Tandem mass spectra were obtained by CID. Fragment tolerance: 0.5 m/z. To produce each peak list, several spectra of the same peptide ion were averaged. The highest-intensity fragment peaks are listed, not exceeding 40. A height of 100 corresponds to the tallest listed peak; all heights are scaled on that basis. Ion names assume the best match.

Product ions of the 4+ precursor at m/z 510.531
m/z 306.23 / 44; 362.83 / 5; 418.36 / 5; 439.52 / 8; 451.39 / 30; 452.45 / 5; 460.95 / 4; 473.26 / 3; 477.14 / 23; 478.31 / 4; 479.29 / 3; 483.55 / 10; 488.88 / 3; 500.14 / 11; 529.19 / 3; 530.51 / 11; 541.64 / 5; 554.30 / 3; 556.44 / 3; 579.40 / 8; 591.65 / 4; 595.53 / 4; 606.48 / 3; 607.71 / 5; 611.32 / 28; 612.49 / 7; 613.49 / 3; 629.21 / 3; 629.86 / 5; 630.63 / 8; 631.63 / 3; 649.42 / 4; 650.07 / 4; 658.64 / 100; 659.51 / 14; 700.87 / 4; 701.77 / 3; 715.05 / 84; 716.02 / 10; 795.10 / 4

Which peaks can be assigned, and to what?
451.39 = y1 +K[iTRAQ8plex], 611.32 = y2 +C[Carbamidomethyl], 306.23 = y2^2+, 418.36 = b1 +[iTRAQ8plex]-I, 556.44 = b7^2+, 658.64 = b9^2+ +FG, 715.05 = b10^2+ +L, 795.10 = b11^2+ +C[Carbamidomethyl], 452.45 = y1 isotope, 612.49 = y2 isotope

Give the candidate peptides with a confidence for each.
{"[iTRAQ8plex]-IPEHC[Carbamidomethyl]LGFGLC[Carbamidomethyl]K[iTRAQ8plex]": "99%"}

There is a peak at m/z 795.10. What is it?
That peak, m/z 795.10, is b11^2+: the first 11 residues (IPEHCLGFGLC), charge 2+.

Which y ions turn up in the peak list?
y1 and y2.

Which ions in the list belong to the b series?
b1, b7, b9, b10 and b11.

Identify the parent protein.
EP1-like glycoprotein 3 (At1g78850, Q9ZVA4), residues 317 to 328; the same sequence is also encoded elsewhere (other genes: 1).